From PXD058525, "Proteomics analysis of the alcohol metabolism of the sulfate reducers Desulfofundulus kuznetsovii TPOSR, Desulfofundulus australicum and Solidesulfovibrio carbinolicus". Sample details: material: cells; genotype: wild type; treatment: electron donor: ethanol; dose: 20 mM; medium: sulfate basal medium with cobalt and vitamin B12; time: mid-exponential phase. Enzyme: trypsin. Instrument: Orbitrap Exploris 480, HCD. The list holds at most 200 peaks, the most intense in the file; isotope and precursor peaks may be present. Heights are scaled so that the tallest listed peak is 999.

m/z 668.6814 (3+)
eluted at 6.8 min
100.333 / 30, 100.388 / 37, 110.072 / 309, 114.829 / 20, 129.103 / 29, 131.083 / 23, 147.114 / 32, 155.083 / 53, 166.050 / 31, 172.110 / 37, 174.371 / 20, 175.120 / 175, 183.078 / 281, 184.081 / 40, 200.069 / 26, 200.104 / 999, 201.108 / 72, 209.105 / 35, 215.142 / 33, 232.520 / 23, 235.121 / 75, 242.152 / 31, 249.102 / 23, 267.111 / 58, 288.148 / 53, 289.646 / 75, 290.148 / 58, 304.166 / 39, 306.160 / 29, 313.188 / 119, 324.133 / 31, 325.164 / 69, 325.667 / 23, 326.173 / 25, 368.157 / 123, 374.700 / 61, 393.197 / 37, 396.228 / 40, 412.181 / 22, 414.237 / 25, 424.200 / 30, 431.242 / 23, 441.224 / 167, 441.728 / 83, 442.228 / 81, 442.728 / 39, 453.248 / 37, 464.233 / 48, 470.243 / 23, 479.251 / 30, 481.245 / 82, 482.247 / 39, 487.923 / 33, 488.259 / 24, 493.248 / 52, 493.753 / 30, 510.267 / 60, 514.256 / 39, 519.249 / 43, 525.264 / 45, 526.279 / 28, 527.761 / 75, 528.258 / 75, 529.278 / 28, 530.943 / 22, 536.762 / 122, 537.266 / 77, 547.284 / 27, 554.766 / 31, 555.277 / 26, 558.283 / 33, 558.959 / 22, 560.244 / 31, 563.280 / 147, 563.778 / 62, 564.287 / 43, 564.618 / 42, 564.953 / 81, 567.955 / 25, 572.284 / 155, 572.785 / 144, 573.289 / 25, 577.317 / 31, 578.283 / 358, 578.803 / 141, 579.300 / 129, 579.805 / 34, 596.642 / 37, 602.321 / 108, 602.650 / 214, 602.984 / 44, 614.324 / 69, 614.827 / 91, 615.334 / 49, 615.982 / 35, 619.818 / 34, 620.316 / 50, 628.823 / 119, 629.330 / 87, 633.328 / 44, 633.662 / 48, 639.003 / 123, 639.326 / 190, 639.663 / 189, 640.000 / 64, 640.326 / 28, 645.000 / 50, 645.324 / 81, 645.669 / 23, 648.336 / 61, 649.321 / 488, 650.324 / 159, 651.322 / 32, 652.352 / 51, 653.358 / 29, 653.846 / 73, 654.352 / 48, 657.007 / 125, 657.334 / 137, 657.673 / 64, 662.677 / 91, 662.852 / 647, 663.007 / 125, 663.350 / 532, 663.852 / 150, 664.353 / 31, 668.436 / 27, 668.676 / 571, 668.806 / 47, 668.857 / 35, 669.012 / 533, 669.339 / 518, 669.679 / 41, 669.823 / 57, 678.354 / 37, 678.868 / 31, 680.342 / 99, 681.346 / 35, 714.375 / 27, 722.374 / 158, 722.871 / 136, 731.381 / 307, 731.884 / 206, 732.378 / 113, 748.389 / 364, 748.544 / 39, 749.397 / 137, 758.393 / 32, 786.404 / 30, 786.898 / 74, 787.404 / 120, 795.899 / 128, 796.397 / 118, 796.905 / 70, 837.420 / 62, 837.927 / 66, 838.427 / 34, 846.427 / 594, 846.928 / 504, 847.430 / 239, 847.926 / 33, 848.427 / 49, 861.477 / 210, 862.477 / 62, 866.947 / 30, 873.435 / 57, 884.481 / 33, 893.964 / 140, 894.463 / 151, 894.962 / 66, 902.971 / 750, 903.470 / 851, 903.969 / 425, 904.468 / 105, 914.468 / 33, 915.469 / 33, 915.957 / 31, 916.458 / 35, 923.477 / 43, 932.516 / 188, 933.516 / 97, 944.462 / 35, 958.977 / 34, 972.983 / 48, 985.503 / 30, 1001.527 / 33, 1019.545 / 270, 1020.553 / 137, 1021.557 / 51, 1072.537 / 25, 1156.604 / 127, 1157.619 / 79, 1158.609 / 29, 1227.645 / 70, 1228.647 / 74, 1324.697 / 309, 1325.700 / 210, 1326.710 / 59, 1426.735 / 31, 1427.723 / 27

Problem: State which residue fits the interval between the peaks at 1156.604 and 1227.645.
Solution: The gap comes to 71.041. The residue that fits is alanine (A), residue mass 71.037.

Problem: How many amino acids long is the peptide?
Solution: It has 18 residues.

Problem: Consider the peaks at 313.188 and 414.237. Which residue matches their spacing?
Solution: The gap equals 101.049 and corresponds to threonine (T), which has a residue mass of 101.048.

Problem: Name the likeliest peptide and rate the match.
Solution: AQLTEHPAHSALVAHHER
Match confidence: 99%

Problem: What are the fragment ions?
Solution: 110.07 (immonium H), 172.11 (a2), 175.12 (y1), 183.08 (b2-NH3), 184.08 (b2-NH3+i), 200.10 (b2), 201.11 (b2+i), 209.11 (int. AH), 215.14 (int. LT), 235.12 (int. HP), 242.15 (int. QL), 249.10 (int. EH-H2O), 267.11 (int. EH), 289.65 (y4^2), 290.15 (y4^2+i), 304.17 (y2), 306.16 (int. HPA), 313.19 (b3), 325.16 (y5^2), 325.67 (y5^2+i), 368.16 (int. TEH), 374.70 (y6^2), 396.23 (b4-H2O), 414.24 (b4), 424.20 (y3-NH3), 431.24 (y7^2), 441.22 (y3), 442.23 (y3+i), 481.25 (int. LTEH), 482.25 (int. LTEH+i), 493.25 (b9^2), 493.75 (b9^2+i), 527.76 (b10-H2O^2), 528.26 (b10-NH3^2), 536.76 (b10^2), 537.27 (b10^2+i), 563.28 (b11-H2O^2), 563.78 (b11-H2O^2+i), 564.62 (y15^3), 564.95 (y15^3+i), 572.28 (b11^2), 572.79 (b11^2+i), 573.29 (b11^2+2i), 577.32 (int. PAHSAL), 578.28 (y4), 578.80 (y10^2), 579.30 (y10^2+i), 579.81 (y10^2+2i), 614.32 (y11^2), 614.83 (y11^2+i), 615.33 (y11^2+2i), 619.82 (b12-H2O^2), 620.32 (b12-NH3^2), 628.82 (b12^2), 629.33 (b12^2+i), 645.00 (y17^3), 649.32 (y5), 650.32 (y5+i), 651.32 (y5+2i), 653.85 (y12-H2O^2), 654.35 (y12-H2O^2+i), 662.68 (parent-H2O^3), 662.85 (y12^2), 663.01 (parent-NH3^3), 663.35 (y12^2+i), 663.85 (y12^2+2i), 664.35 (y12^2+3i), 680.34 (b6), 681.35 (b6+i), 722.37 (y13-H2O^2), 722.87 (y13-H2O^2+i), 731.38 (y13^2), 731.88 (y13^2+i), 748.39 (y6), 749.40 (y6+i), 786.90 (y14-H2O^2), 787.40 (y14-H2O^2+i), 795.90 (y14^2), 796.40 (y14^2+i), 796.91 (y14^2+2i), 837.42 (y15-H2O^2), 837.93 (y15-H2O^2+i), 838.43 (y15-H2O^2+2i), 846.43 (y15^2), 846.93 (y15^2+i), 847.43 (y15^2+2i), 847.93 (y15^2+3i), 861.48 (y7), 862.48 (y7+i), 893.96 (y16-H2O^2), 894.46 (y16-H2O^2+i), 894.96 (y16-H2O^2+2i), 902.97 (y16^2), 903.47 (y16^2+i), 903.97 (y16^2+2i), 904.47 (y16^2+3i), 932.52 (y8), 933.52 (y8+i), 1001.53 (y9-H2O), 1019.55 (y9), 1020.55 (y9+i), 1021.56 (y9+2i), 1156.60 (y10), 1227.65 (y11), 1228.65 (y11+i), 1324.70 (y12), 1325.70 (y12+i), 1326.71 (y12+2i)